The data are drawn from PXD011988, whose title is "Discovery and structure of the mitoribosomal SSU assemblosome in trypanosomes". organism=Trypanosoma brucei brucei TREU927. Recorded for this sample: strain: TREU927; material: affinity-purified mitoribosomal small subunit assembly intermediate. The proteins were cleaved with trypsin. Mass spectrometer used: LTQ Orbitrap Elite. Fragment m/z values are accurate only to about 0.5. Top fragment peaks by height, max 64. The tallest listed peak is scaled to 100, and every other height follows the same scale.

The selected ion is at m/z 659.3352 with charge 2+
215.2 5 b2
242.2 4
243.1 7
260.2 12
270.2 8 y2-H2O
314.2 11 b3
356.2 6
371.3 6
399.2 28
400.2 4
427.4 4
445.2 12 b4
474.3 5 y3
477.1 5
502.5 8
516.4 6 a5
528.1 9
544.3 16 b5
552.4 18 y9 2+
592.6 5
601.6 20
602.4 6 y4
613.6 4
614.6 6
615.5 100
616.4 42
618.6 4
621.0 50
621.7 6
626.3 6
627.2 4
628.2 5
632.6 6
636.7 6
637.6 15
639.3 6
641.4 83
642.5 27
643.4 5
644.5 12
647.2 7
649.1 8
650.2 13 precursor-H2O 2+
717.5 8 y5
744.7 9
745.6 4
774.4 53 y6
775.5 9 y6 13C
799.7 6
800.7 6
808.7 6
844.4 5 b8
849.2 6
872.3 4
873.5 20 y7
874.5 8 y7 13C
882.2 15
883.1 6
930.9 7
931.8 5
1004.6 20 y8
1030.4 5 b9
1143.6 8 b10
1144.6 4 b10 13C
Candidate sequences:
#1 DVVMVGDQWIR: secure
Elemental formula: C58H92N16O17S
Precursor error: +0.9 ppm
Explained intensity: 29%
Bonds covered: 9 of 10
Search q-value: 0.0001
Protein: 50S ribosomal protein L13, putative (Tb04.5E12.380, Q580D5)
Location: 90-100
Taxon: Trypanosoma brucei
Stretches of unproven order: D1-V2